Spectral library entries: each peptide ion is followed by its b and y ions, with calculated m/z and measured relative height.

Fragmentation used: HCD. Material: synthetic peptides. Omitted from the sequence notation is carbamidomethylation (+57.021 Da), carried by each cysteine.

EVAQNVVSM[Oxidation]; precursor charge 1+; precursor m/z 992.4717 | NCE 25
<pre>
166.053/21 = y1
229.118/30 = b2
253.085/150 = y2
300.155/20 = b3
352.154/126 = y3
428.214/95 = b4
451.222/95 = y4
542.257/308 = b5
565.265/153 = y5
641.325/999 = b6
693.324/105 = y6
740.394/469 = b7
764.361/133 = y7
827.426/87 = b8
863.429/3 = y8
</pre>

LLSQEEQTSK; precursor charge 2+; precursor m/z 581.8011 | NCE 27
<pre>
147.113/23 = y1
227.175/461 = b2
234.145/46 = y2
314.207/61 = b3
335.193/63 = y3
425.201/32 = y7^2
442.266/12 = b4
463.251/46 = y4
468.717/181 = y8^2
525.259/85 = y9^2
571.309/14 = b5
592.294/98 = y5
700.351/5 = b6
721.336/210 = y6
828.410/5 = b7
849.395/98 = y7
929.457/5 = b8
936.427/999 = y8
1016.490/2 = b9
1049.511/79 = y9
</pre>

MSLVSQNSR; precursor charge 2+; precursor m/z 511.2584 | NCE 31
<pre>
175.119/26 = y1
219.080/189 = b2
262.151/21 = y2
296.146/10 = y5^2
332.164/149 = b3
345.680/19 = y6^2
376.194/47 = y3
402.222/11 = y7^2
431.232/14 = b4
504.252/96 = y4
591.284/999 = y5
690.353/610 = y6
803.437/296 = y7
890.469/329 = y8
</pre>